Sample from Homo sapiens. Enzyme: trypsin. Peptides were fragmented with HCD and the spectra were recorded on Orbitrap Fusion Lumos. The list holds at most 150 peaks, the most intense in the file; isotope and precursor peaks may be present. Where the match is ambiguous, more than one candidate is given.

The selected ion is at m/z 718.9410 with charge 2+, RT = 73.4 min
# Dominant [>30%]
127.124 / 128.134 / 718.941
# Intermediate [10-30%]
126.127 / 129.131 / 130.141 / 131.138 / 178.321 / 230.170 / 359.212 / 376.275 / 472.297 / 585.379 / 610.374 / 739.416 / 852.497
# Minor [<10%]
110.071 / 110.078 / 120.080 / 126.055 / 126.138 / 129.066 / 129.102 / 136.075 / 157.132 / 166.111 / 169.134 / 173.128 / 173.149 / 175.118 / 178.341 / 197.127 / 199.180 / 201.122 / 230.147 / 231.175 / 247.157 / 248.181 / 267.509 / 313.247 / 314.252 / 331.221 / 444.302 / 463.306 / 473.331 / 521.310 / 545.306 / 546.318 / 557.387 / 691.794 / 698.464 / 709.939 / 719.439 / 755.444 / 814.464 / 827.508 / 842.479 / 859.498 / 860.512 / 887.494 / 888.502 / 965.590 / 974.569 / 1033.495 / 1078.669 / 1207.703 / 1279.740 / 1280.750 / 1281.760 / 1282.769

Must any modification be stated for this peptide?
Yes. To report: a TMT 6/10/11-plex tag on the N-terminus and a TMT 6/10/11-plex tag on K8.

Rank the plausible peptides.
[+229.1629]-ELIIEFSK[+229.1629] (0.99)

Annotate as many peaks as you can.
{"120.08": "imm F", "126.13": "reporter", "127.12": "reporter", "128.13": "reporter", "129.13": "reporter", "130.14": "reporter", "131.14": "reporter", "230.17": "intact tag", "231.18": "intact tag isotope", "331.22": "a(1)", "359.21": "b(1)", "376.28": "y(1)", "444.30": "a(2)", "463.31": "y(2)", "472.30": "b(2)", "557.39": "a(3)", "585.38": "b(3)", "610.37": "y(3)", "698.46": "b(4)", "709.94": "prec-18^2", "718.94": "prec^2", "719.44": "prec^2 isotope", "739.42": "y(4)", "827.51": "b(5)", "852.50": "y(5)", "965.59": "y(6)", "974.57": "b(6)", "1078.67": "y(7)"}

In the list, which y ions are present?
y1, y2, y3, y4, y5, y6 and y7.

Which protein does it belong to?
Epidermal growth factor receptor (EGFR, P00533), residues 963 to 970.

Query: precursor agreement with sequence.
The mass error is -1.2 ppm, as the calculated m/z is 718.9419.